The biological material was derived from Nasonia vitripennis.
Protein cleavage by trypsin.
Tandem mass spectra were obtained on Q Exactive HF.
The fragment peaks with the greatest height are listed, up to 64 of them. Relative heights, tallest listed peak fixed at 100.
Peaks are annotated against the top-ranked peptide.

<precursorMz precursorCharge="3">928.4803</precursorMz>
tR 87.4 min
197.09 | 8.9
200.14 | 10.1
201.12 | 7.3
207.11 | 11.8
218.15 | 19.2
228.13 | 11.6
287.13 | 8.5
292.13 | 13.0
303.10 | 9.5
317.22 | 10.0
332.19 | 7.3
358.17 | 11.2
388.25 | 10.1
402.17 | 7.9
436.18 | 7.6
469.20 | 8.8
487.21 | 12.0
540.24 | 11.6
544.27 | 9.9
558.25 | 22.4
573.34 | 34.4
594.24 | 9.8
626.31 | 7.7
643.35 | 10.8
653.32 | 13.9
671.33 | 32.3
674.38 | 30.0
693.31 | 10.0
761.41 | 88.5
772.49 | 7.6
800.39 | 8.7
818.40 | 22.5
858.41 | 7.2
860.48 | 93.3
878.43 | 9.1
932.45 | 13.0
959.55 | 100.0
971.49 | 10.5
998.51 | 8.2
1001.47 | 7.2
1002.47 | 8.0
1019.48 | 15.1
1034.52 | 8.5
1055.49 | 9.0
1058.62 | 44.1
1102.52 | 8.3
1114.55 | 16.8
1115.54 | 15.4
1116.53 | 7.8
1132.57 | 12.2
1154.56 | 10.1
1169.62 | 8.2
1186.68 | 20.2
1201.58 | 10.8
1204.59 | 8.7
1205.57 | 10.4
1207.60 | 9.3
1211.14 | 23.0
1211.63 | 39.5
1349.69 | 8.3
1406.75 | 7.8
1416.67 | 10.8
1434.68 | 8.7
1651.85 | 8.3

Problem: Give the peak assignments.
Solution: 218.15 (y2), 317.22 (y3), 388.25 (y4), 573.34 (y6), 674.38 (y7), 761.41 (y8), 860.48 (y9), 959.55 (y10), 1058.62 (y11), 1186.68 (y12), 1406.75 (y14), 1651.85 (y17), 287.13 (b4), 358.17 (b5), 487.21 (b6), 558.25 (b7), 671.33 (b8), 818.40 (b9), 932.45 (b10), 1019.48 (b11), 1132.57 (b12), 1434.68 (b16), 200.14 (y2-18), 201.12 (y2-17), 469.20 (b6-18), 540.24 (b7-18), 653.32 (b8-18), 800.39 (b9-18), 1001.47 (b11-18), 1114.55 (b12-18), 1115.54 (b12-17), 1201.58 (b13-18), 1416.67 (b16-18), 228.13 (internal QV), 292.13 (internal YQ), 436.18 (internal SGYQ), 1002.47 (b11-18 isotope)

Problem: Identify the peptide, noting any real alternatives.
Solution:
#1 AGSAAEALFNSISASGYQVVVSTGQAVAK [99%]

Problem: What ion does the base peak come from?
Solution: Identity of m/z 959.55: y10 - the last 10 residues (VVSTGQAVAK), charge 1+.

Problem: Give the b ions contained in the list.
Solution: b4, b5, b6, b7, b8, b9, b10, b11, b12 and b16.